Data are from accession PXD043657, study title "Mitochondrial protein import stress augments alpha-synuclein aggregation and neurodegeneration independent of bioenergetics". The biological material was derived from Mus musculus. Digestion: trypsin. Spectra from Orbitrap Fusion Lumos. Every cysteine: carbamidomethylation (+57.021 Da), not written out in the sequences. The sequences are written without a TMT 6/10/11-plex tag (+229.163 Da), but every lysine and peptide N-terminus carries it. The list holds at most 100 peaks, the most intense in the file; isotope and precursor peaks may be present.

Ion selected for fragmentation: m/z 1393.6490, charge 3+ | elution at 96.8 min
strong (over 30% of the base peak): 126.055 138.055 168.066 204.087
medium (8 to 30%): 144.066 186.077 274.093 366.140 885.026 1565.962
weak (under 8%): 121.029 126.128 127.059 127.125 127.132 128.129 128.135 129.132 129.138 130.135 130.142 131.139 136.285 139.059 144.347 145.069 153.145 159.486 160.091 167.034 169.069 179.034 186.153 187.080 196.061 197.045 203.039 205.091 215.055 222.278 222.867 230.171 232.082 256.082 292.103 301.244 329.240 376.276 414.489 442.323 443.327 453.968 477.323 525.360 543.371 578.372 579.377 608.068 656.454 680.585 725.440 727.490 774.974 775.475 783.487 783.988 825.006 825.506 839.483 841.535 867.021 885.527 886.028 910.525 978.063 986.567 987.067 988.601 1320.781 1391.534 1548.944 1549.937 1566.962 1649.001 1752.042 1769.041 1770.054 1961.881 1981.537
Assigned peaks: 138.055 [oxonium HexNAc fragment], 204.087 [oxonium HexNAc], 168.066 [oxonium HexNAc-2H2O], 186.077 [oxonium HexNAc-H2O], 144.066 [oxonium HexNAc fragment], 274.093 [oxonium NeuAc-H2O], 885.026 [Y1^2], 366.140 [oxonium HexHexNAc], 1565.962 [Y0], 885.527 [Y1^2 13C], 230.171 [tag ion], 543.371 [b3], 139.059 [oxonium HexNAc fragment 13C], 329.240 [b1], 127.132 [reporter ion], 725.440 [y4], 783.487 [Y0^2], 130.135 [reporter ion], 1769.041 [Y1], 130.142 [reporter ion], 128.135 [reporter ion], 987.067 [Y2^2 13C], 727.490 [b5], 442.323 [b2], 578.372 [y3], 129.138 [reporter ion], 205.091 [oxonium HexNAc 13C], 841.535 [b6], 1566.962 [Y0 13C], 477.323 [y2], 656.454 [b4], 783.988 [Y0^2 13C], 131.139 [reporter ion], 127.125 [reporter ion], 376.276 [y1], 169.069 [oxonium HexNAc-2H2O 13C], 129.132 [reporter ion], 301.244 [a1], 128.129 [reporter ion], 886.028 [Y1^2 13C2], 126.128 [reporter ion], 292.103 [oxonium NeuAc], 1770.054 [Y1 13C], 187.080 [oxonium HexNAc-H2O 13C], 986.567 [Y2^2], 145.069 [oxonium HexNAc fragment 13C], 839.483 [y5], 525.360 [b3-H2O], 988.601 [b7], 910.525 [y6], 579.377 [y3 13C], 443.327 [b2 13C]
Possible identities:
1) VLTLAN[Glycan:HexNAc6Hex5NeuAc2]FTTK isolated at M+2: highly likely
Formula: C167[13C]8H288N22[15N]2O90
Intensity explained: 82%
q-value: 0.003
Protein match: Thy-1 membrane glycoprotein (Thy1, P01831)
Residues: 89-98
Organism: Mus musculus
Order not fixed by the main ion series: none